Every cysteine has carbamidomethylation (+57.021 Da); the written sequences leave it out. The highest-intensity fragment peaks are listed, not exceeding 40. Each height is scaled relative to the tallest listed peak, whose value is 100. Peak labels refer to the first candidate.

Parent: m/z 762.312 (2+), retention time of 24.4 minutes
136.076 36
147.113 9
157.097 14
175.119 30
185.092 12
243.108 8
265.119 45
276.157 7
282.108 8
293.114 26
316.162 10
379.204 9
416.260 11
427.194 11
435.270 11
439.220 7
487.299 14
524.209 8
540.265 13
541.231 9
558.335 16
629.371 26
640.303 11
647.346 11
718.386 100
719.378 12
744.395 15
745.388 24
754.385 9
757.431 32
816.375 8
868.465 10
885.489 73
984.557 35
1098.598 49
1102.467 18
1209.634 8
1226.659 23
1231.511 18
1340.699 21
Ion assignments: y1 +K = 147.113, y2 +E = 276.157, y3 +Y = 439.220, y4 +T = 540.265, y6 +FE = 816.375, y10 = 1102.467, y11 +E = 1231.511, b2 +YE = 293.114, a2 = 265.119, int. FETY = 541.231, imm Y = 136.076
Leading candidate: YEEGGGDFETYEK
Reliability: 99%
PTMs: none; Calculated monoisotopic mass: 1522.6100 Da; Intensity explained: 24%; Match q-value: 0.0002; Protein match: Mucin-5B (MUC5B, F2FB42); Measured neutral mass: 1522.609 Da

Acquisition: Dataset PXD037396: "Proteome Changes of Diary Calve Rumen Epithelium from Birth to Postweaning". In terms of species, the sample is from Bos taurus. Rumen epithelium ground in liquid nitrogen, lysed in urea buffer, reduced, alkylated, acetone precipitated, trypsin digested and C18 desalted. Label-free nanoLC-MS/MS on a C18 column with a Q Exactive HF, data-dependent top-40 HCD. Experimental condition: strain: Holstein; material: rumen epithelium. Digestion of the proteins employed trypsin. MS instrument: Q Exactive HF | fragmentation: HCD.